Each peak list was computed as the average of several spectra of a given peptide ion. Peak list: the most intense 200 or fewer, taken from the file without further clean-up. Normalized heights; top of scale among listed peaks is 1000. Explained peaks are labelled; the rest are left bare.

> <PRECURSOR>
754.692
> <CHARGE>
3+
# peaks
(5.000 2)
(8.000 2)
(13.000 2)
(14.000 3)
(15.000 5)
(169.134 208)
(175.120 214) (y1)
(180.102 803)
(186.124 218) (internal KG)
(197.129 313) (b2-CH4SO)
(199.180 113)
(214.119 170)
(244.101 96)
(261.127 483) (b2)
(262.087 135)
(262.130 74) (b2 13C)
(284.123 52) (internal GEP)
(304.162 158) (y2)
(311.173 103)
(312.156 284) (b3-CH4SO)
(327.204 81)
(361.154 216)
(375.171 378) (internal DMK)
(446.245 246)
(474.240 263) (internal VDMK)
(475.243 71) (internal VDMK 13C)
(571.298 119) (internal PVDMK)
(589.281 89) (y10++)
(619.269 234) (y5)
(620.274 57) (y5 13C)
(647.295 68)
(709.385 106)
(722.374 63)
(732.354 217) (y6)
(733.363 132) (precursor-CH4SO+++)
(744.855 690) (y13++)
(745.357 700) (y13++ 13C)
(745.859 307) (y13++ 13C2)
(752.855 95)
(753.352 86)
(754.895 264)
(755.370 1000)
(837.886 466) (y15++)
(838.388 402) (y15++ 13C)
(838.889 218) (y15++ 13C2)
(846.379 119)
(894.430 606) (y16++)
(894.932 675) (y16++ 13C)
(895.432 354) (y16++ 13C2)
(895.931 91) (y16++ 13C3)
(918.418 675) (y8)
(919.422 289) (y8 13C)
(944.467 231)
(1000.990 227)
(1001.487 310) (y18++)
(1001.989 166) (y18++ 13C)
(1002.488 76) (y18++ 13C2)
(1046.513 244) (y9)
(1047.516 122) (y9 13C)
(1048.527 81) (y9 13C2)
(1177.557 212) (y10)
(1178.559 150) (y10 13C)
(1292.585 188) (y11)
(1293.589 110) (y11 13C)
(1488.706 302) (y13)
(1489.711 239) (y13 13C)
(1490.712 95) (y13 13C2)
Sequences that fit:
  IM[Oxidation]N[Deamidated]VLGEPVDMKGEIGEEER (confidence 0.99)
Modified residues: oxidation on M2 and deamidation on N3
Formula: C94H156N24O36S2
Explained intensity: 71%
Cleavages seen: 12 of 19
Order not shown by the fragments: I1-M2, N3-V4, G6-E7, P8-V9, G13-E14, G16-E18

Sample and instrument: Species sampled: Escherichia coli. The fragments were produced by HCD.